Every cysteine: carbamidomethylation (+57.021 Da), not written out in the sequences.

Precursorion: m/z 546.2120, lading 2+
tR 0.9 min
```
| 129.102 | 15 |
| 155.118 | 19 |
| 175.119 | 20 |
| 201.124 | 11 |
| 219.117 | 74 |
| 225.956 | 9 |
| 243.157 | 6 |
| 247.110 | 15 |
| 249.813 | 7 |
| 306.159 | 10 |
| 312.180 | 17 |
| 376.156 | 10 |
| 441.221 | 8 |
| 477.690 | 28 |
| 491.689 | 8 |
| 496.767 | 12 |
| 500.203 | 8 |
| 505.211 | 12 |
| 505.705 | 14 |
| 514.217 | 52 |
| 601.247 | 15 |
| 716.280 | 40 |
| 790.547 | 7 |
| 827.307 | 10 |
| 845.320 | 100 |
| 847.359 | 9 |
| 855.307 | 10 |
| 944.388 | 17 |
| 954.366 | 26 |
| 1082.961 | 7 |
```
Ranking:
- M[+15.9949]VEDCEHR [90%]
Monoisotopic mass: 1090.4172 Da | Mass error: -7.1 ppm | Cleavages seen: 7 of 7 | Measured neutral mass: 1090.409 Da
Fragment annotation: y6 845.32 | a2 219.12 | precursor-CH4SO²⁺ 514.22 | y5 716.28 | y1 175.12 | y7 944.39 | y2 312.18 | y4 601.25 | b2 247.11 | y6-H2O 827.31 | b3 376.16 | y3 441.22

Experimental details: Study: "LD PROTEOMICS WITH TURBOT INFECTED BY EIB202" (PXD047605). Species: Scophthalmus maximus. The sample: material: liver lipid droplets; time: 48 hours post-injection; treatment: PBS injection (control). The enzyme used for digestion was trypsin. The mass spectrometer used was Q Exactive HF, with HCD as the fragmentation method.